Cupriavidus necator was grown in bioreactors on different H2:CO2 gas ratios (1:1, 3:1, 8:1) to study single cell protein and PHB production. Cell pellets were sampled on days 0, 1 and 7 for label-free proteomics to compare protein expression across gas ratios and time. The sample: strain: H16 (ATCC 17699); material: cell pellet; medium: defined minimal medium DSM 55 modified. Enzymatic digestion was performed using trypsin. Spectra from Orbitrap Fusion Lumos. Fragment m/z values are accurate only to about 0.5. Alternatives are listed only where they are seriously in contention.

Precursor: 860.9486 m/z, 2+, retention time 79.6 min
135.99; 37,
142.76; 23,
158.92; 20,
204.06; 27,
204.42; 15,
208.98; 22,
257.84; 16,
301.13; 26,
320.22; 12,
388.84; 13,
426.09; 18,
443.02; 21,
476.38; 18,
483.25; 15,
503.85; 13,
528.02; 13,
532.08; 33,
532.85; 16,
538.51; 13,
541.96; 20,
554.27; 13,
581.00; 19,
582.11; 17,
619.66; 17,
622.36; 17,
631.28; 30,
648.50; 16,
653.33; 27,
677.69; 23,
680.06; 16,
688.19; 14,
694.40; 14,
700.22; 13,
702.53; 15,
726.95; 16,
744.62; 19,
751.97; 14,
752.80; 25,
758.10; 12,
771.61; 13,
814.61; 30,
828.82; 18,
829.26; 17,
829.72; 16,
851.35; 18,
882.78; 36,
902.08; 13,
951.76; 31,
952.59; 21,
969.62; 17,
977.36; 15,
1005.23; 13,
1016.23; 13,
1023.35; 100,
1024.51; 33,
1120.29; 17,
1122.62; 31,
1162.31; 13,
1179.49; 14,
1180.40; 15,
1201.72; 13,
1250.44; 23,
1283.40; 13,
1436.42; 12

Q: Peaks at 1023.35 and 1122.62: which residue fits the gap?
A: The step is 99.27; valine (V) has residue mass 99.07 and matches it.

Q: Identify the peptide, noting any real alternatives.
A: VANDAAGVATGYVTVQGK (high, 99%)

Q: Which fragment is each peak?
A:
- 1023.35: y10
- 135.99: imm. Y
- 532.08: y5
- 1024.51: y10 isotope
- 1122.62: y11
- 631.28: y6
- 204.06: y2
- 1250.44: y13
- 443.02: a5
- 541.96: b6
- 851.35: y8
- 1179.49: y12
- 1436.42: y15

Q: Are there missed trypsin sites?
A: Zero missed sites.

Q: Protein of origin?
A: Flagellin (fliC, Q0JYN2), residues 288 to 305.

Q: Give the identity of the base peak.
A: mz=1023.35; ion=y10; description=the last 10 residues (ATGYVTVQGK), charge 1+